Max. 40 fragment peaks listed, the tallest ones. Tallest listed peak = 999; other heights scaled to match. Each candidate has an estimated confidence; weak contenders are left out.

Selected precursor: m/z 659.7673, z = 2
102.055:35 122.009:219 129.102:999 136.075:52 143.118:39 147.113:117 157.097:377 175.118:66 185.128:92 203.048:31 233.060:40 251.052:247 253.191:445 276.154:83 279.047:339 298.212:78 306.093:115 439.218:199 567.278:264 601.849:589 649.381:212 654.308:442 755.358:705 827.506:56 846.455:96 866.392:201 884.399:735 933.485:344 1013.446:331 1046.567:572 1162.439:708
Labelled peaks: 102.055 is imm(E), 129.102 is a2, 136.075 is imm(Y), 147.113 is y1, 157.097 is b2, 251.052 is C(+45.99)E-CO internal, 276.154 is y2, 279.047 is C(+45.99)E internal, 306.093 is b3, 439.218 is y3, 567.278 is y5, 654.308 is y6, 755.358 is y7, 866.392 is y8-H2O, 884.399 is y8, 1013.446 is y9, 1162.439 is y10
Proposed sequence: GVC(+45.99)EETSGAYEK
Confidence: secure
Modifications: methylthio (MMTS) blocking on C3
Formula: C53H83N13O22S2
Precursor error: -1.3 ppm
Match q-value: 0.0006
Order not shown by the fragments: G1-V2, G8-A9

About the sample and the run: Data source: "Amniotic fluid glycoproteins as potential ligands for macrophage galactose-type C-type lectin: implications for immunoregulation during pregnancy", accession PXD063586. The sample was obtained from Homo sapiens. The digest was prepared with trypsin. The mass spectrometer used for acquisition was Orbitrap Exploris 480.